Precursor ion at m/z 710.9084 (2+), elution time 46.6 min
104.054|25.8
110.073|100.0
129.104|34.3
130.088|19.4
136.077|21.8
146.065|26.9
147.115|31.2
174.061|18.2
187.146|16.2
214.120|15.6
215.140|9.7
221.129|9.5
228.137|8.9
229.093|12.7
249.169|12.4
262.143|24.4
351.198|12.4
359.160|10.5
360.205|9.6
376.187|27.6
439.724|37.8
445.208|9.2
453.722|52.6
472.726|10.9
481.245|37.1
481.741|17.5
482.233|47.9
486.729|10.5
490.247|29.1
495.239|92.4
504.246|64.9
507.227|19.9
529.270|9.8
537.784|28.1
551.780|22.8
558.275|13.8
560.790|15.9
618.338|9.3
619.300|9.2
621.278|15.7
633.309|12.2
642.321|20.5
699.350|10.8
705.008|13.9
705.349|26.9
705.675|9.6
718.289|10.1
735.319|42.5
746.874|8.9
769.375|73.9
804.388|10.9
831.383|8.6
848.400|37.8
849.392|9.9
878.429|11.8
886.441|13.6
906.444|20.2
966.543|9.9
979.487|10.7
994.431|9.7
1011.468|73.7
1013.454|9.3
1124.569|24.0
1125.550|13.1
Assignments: nothing assigned
Peptide matches: no confident match
Observed mass: 1419.802 Da

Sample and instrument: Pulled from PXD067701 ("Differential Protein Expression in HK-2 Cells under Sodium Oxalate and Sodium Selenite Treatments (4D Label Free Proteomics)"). Source species: Homo sapiens. Human proximal tubular HK-2 cells were exposed to sodium oxalate (with sodium selenite also studied) to investigate oxalate-induced injury and ferroptosis by label-free proteomics. These runs hold untreated HK-2 cells and sodium oxalate-treated cells, three replicates each. The sample: strain: HK-2; material: cells. The digesting enzyme was trypsin. Tandem mass spectra were obtained on Q Exactive by means of HCD fragmentation.